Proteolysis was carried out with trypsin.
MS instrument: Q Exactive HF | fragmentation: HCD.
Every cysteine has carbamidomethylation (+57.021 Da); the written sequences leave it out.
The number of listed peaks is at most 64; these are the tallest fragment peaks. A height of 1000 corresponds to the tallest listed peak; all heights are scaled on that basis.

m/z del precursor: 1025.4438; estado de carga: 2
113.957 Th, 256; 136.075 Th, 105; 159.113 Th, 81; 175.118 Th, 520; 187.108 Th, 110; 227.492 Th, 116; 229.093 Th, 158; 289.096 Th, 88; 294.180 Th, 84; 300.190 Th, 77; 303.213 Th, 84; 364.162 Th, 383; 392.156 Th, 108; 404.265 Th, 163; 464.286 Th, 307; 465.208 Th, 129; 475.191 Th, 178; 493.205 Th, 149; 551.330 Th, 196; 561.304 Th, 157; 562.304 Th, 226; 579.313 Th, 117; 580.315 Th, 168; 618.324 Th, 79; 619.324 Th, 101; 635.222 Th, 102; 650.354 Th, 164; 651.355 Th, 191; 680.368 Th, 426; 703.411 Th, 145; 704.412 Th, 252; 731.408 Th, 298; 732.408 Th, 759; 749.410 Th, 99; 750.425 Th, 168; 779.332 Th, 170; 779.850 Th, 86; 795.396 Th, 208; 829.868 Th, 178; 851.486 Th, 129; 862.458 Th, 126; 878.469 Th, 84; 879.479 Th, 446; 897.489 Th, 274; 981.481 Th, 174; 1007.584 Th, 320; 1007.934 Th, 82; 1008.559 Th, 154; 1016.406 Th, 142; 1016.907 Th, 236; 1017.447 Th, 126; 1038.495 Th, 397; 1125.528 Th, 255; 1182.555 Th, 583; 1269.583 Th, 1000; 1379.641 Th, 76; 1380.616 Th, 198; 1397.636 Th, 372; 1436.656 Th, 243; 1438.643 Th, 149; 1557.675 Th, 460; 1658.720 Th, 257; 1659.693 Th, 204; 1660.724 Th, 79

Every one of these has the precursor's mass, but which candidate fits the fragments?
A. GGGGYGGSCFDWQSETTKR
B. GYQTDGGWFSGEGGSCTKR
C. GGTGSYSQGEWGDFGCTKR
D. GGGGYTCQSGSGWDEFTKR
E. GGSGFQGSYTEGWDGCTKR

Choice D (GGGGYTCQSGSGWDEFTKR). b and y ions matched: 7 for A, 3 for B, 3 for C, 19 for D and 3 for E.

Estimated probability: 0.99
Assignments:
ion	m/z
y(1)	175.12
y(2)	303.21
y(3)	404.27
y(4)	551.33
y(5)	680.37
y(6)	795.40
y(7)	981.48
y(8)	1038.50
y(9)	1125.53
y(10)	1182.56
y(11)	1269.58
y(12)	1397.64
y(13)	1557.68
y(13) 2+	779.33
y(14)	1658.72
y(14) 2+	829.87
b(4)	229.09
b(5)	392.16
b(6)	493.21
y(12)-H2O	1379.64
y(12)-NH3	1380.62
b(6)-H2O	475.19
b(7)-H2O	635.22
a(5)	364.16
a(6)	465.21
parent-NH3 2+	1016.91
internal-CQ	289.10
Imm-Y	136.08